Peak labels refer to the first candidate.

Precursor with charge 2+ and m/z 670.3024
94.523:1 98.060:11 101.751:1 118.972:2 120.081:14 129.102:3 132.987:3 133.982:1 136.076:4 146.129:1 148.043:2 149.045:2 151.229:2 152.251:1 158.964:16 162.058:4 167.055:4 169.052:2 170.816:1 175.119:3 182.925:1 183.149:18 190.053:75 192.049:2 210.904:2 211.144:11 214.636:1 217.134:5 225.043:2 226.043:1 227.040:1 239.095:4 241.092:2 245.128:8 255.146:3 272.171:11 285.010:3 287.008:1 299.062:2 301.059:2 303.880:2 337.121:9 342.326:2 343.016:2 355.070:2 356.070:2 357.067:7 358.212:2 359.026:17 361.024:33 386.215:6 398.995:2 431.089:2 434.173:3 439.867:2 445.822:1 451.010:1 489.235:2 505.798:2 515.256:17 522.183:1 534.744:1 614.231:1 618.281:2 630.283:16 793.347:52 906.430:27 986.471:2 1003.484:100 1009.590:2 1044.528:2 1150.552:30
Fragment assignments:
- y1, 175.119
- y2, 272.171
- y3, 386.215
- y4, 515.256
- y5, 630.283
- y6, 793.347
- y7, 906.430
- y8, 1003.484
- y9, 1150.552
- b1, 190.053
- b2, 337.121
- b3, 434.173
- y2-NH3, 255.146
- a1, 162.058
- internal PL-CO, 183.149
- internal PL, 211.144
- internal FP-CO, 217.134
- internal FP, 245.128
- internal FPL, 358.212
- internal PLYD, 489.235
- internal YDEN, 522.183
- imm F, 120.081
- imm Y, 136.076
Leading candidate: (+42.01)-M(+15.99)FPLYDENPR
Confidence: 99%
Alternatives: none
PTMs: acetylation on the N-terminus and oxidation on M1
Intensity explained: 72%
Bonds covered: 9 of 9
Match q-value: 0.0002
Order not fixed by the main ion series: none

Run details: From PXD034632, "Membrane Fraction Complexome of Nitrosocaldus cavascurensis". This one is from Candidatus Nitrosocaldus cavascurensis. Sample details: material: cell membrane fraction; medium: freshwater medium with 1 mM ammonium chloride and 1 mM pyruvate; setting: bioreactor batch culture at 68 °C, pH 7.0; extract: n-dodecyl-beta-D-maltoside solubilized membrane proteins, blue-native PAGE gel bands. Proteolytic enzyme: trypsin. The experiment used Q Exactive HF as its mass spectrometer. Note that fragments of known charge are reported as if singly charged.